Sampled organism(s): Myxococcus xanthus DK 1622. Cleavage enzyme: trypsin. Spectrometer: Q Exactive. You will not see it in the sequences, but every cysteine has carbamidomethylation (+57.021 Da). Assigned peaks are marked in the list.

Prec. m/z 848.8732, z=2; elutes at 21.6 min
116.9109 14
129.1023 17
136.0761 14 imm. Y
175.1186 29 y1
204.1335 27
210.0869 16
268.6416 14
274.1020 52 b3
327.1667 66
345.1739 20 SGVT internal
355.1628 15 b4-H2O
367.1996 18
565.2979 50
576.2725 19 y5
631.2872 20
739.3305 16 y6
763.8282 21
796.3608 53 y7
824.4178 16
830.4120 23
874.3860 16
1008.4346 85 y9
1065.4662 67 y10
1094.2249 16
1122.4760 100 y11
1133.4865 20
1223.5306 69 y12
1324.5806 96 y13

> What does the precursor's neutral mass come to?
A neutral mass of 1695.732 Da follows from (m/z − 1.00728) × 2.

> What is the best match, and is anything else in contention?
ESGVTTGGPDGYSAQDR, probability 99%
Apparently also in the isolation window: RMEVDQDSATPTYGK [z=2] - y2 204.1335, y3 367.1996, y5 565.2979, b5 631.2872, y8 824.4178, b10 1133.4865